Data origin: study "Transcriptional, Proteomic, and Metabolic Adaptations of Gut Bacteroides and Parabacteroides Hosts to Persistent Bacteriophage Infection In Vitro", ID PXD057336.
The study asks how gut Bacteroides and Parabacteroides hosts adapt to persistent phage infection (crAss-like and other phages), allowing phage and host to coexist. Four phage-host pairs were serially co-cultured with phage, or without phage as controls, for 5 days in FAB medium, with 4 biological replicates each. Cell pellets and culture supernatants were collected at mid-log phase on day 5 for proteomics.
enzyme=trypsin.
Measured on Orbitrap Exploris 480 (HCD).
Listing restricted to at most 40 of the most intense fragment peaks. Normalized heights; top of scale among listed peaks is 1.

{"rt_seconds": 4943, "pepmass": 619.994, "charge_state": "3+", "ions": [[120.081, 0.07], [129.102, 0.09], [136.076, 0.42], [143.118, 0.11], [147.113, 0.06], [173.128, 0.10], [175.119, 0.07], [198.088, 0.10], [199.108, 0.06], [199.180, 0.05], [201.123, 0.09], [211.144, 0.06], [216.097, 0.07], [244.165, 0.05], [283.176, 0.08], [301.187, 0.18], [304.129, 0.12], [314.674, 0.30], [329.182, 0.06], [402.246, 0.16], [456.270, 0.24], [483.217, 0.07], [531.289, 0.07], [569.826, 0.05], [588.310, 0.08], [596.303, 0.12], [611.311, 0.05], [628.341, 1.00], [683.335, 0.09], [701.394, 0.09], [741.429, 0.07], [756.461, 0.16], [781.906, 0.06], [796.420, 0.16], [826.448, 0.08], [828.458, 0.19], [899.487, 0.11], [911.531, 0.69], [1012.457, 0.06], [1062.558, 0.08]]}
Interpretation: LSPENAAIYASLPEGVAR - 0.99
Theoretical neutral mass: 1856.9632 Da
Bonds covered: 10 of 17
Protein match: Pyrophosphate--fructose 6-phosphate 1-phosphotransferase (pfp, A0A414LLC1)
Position in protein: 351-368
Species: Bacteroides intestinalis
Identified fragments:
136.08: Imm-Y
173.13: a2
175.12: y1
201.12: b2
211.14: int LP
314.67: y6++
402.25: y4
483.22: int PENAA
531.29: y5
596.30: int PENAAI
611.31: y6-NH3
628.34: y6
683.34: b7
741.43: y7
796.42: b8
828.46: y8
899.49: y9
1062.56: y10
Probably mixed in: GTGIPLIADGGLR (2+, m/z 620.36): b3 216.10, b4 329.18, y6 588.31, y7 701.39, y9 911.53